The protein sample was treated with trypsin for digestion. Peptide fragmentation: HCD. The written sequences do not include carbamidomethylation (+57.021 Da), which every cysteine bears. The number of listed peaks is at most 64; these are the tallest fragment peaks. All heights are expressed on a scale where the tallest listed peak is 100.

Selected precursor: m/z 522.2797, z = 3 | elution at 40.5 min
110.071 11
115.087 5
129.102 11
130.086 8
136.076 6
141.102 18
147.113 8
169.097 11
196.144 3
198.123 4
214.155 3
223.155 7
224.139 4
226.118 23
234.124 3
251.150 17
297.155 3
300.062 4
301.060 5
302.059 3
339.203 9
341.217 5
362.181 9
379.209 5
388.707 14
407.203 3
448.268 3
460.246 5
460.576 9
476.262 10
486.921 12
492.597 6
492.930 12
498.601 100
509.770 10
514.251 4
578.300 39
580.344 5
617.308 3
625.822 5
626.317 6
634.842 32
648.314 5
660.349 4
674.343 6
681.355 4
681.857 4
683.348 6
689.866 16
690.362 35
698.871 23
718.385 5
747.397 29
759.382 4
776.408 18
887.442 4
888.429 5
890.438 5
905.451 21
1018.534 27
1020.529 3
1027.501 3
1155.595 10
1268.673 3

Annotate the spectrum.
110.071 imm H, 129.102 y1-H2O, 130.086 y1-NH3, 136.076 imm Y, 141.102 a2, 147.113 y1, 169.097 b2, 198.123 int(PQ-CO), 223.155 int(LH-CO), 226.118 int(PQ), 251.150 int(LH), 297.155 b3, 339.203 int(PQL), 379.209 int(QLH), 388.707 y5^2, 476.262 int(PQLH), 498.601 y11^3, 509.770 y7^2, 578.300 y8^2, 634.842 y9^2, 689.866 y10-H2O^2, 690.362 y10-NH3^2, 698.871 y10^2, 718.385 int(PQLHLE), 747.397 y11^2, 759.382 y5-NH3, 776.408 y5, 887.442 y6-H2O, 888.429 y6-NH3, 905.451 y6, 1018.534 y7, 1155.595 y8, 1268.673 y9

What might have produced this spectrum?
#1 APQLHLEYRFYK (very strong)